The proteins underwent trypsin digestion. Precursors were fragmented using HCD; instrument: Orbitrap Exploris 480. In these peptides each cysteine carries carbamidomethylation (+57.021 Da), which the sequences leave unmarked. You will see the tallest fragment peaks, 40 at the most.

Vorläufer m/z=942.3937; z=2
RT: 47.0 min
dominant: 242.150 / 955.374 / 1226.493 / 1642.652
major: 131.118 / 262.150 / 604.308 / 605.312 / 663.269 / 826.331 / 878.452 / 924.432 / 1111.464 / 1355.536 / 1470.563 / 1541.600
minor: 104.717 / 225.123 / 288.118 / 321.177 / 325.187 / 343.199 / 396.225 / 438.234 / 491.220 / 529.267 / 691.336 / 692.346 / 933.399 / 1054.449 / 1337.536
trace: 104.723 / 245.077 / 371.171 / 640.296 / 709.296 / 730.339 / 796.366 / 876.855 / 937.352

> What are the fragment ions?
262.150 [y2], 491.220 [y4], 663.269 [y6], 826.331 [y7], 955.374 [y8], 1054.449 [y9], 1111.464 [y10], 1226.493 [y11], 1355.536 [y12], 1470.563 [y13], 1541.600 [y14], 1642.652 [y15], 242.150 [b2], 343.199 [b3], 529.267 [b5], 1337.536 [y12-H2O], 876.855 [y16-H2O^2], 225.123 [b2-NH3], 325.187 [b3-H2O], 396.225 [b4-H2O], 640.296 [b6-H2O], 933.399 [parent-H2O^2], 245.077 [int(DE)], 288.118 [int(TAD)]

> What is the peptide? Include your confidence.
LQTADEN(+0.98)GVEYGDNDSR
Posterior probability: 99%
Next best: n/a

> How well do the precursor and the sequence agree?
Compared with the calculated m/z (942.3981), the error amounts to -4.7 ppm.

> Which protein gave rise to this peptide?
starch synthase (DWX27_15085, A0AAQ0RS80, Bacteroides intestinalis), residues 105 to 121 (not unique: other genes encoding it, 1).

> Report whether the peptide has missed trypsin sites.
None present.